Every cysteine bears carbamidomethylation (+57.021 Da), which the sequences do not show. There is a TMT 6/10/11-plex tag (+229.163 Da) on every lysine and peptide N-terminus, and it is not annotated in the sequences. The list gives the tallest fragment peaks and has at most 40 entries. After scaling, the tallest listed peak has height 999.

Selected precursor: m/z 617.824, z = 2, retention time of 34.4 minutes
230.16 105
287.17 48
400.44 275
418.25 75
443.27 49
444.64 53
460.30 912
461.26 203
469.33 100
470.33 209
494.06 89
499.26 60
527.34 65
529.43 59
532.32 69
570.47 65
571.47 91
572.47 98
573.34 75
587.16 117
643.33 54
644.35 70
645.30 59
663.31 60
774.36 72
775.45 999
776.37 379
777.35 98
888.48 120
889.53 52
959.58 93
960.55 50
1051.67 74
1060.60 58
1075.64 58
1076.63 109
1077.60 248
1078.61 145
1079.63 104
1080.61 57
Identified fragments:
mz,ion
460.30,y4
287.17,b1 +G
418.25,b2 +M
532.32,b3 +N
775.45,b5 +QD
888.48,b6 +I
959.58,b7 +A
1060.60,b8 +T
443.27,y4-NH3
643.33,b4-NH3
400.44,y7-H2O 2+ or b2-H2O
461.26,y4 isotope
776.37,b5 isotope
889.53,b6 isotope
960.55,b7 isotope
Rank 1: GMNQDIATR, probability 99%
PTMs: only the fixed ones
Formula: C47[13C]4H88N15[15N]O17S
Calculated monoisotopic mass: 1233.6339 Da
Bonds covered: 7 of 8
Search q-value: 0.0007
From protein: OBG-type G domain-containing protein (PCAL00307_LOCUS9969, A0A7S4E783)
Position in protein: 201-209
Protein's organism: Pelagomonas calceolata
Observed mass: 1233.633 Da
Stretches of unproven order: Q4-D5

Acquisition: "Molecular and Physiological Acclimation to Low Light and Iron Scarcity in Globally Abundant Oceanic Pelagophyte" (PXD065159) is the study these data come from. The sample is from Pelagomonas calceolata. The digesting enzyme was trypsin. Fragmentation: CID; instrument: LTQ Orbitrap Velos. The fragment scans are low resolution (about ±0.5 m/z).